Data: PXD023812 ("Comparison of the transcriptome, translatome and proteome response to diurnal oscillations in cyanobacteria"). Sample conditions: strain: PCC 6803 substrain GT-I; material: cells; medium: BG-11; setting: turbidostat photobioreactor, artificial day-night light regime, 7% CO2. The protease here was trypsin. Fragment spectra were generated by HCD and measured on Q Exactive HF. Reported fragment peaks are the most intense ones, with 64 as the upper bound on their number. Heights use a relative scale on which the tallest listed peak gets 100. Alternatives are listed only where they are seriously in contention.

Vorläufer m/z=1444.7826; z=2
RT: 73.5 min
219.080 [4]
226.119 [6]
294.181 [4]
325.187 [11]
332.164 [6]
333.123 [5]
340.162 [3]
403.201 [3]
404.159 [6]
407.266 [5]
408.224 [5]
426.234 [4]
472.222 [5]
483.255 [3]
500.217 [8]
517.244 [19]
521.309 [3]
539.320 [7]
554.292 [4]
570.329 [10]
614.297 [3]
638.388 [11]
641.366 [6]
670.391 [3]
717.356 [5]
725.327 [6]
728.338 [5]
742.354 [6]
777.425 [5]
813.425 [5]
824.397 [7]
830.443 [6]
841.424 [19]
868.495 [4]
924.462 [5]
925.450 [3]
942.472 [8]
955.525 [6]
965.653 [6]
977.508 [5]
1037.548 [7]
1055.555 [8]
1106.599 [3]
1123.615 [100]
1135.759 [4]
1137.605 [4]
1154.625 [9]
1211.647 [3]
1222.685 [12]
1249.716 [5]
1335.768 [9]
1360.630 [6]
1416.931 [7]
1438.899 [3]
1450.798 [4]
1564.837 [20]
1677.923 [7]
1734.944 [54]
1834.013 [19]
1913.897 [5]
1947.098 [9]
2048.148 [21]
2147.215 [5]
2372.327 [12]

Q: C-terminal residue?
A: K (lysine).

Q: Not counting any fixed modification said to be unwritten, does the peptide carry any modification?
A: Affirmative: oxidation on M3.

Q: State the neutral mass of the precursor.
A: Computed: 2887.551 Da. Method: (m/z − 1.00728) × 2.

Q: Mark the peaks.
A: 294.181 [y2 +FK], 407.266 [y3 +L], 570.329 [y4 +Y], 641.366 [y5 +A], 868.495 [y7 +NL], 955.525 [y8 +S], 1123.615 [y10 +PA], 1222.685 [y11 +V], 1335.768 [y12 +L], 1450.798 [y13 +D], 1564.837 [y14 +N], 1677.923 [y15 +I], 1734.944 [y16 +G], 1834.013 [y17 +V], 1947.098 [y18 +L], 2048.148 [y19 +T], 2147.215 [y20 +V], 2372.327 [y22 +PQ], 332.164 [b3 +IAM[Oxidation]], 403.201 [b4 +A], 517.244 [b5 +N], 614.297 [b6 +P], 742.354 [b7 +Q], 841.424 [b8 +V], 942.472 [b9 +T], 1055.555 [b10 +L], 1154.625 [b11 +V], 1211.647 [b12 +G], 1106.599 [y10-NH3], 500.217 [b5-NH3], 725.327 [b7-NH3], 777.425 [b8-CH4SO], 824.397 [b8-NH3], 924.462 [b9-H2O], 925.450 [b9-NH3], 1037.548 [b10-H2O], 1137.605 [b11-NH3], 813.425 [a8], 219.080 [internal AM[Oxidation]], 226.119 [internal PQ], 325.187 [internal PQV], 333.123 [internal M[Oxidation]AN], 340.162 [internal NPQ], 404.159 [internal AM[Oxidation]AN], 426.234 [internal PQVT], 483.255 [internal PASNL], 539.320 [internal PQVTL], 554.292 [internal PASNLA], 638.388 [internal PQVTLV]

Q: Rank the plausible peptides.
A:
1. IAM[Oxidation]ANPQVTLVGINDLVPASNLAYLFK [0.99]

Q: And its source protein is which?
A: Glyceraldehyde-3-phosphate dehydrogenase 1 (gap1, P49433), residues 19 to 45.